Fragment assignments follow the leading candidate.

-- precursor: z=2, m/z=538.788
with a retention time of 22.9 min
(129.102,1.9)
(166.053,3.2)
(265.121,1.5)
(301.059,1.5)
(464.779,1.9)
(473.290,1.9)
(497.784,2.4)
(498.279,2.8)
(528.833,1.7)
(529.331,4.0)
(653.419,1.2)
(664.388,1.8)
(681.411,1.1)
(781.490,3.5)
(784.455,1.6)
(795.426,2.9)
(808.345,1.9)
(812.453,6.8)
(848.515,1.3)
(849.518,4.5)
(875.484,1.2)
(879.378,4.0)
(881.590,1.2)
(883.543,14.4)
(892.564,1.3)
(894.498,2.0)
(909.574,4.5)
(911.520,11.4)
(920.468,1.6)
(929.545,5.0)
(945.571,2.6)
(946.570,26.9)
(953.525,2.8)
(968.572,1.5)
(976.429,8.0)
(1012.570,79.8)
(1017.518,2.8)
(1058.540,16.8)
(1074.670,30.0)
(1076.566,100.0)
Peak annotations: 166.053 -> y1, 265.121 -> y2, 653.419 -> a6, 664.388 -> b6-NH3, 681.411 -> b6, 784.455 -> a7, 795.426 -> b7-NH3, 812.453 -> b7, 894.498 -> b8-NH3, 911.520 -> b8, 920.468 -> y8, 1076.566 -> parent
Call: RPRATVMVM(ox)
Probability: 90%
PTMs: oxidation on M9
Matched intensity: 37%
Bonds covered: 4 of 8
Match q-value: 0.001
Protein match: Renin receptor (ATP6AP2, O75787)

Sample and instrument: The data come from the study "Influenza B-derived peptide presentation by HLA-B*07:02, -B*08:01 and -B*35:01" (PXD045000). Sample source (organism): Homo sapiens. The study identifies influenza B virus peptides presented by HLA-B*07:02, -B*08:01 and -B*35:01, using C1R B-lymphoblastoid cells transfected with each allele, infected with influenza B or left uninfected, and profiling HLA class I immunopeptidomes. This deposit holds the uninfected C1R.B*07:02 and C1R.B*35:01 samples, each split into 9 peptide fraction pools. Protease: none. Acquisition was done on Q Exactive.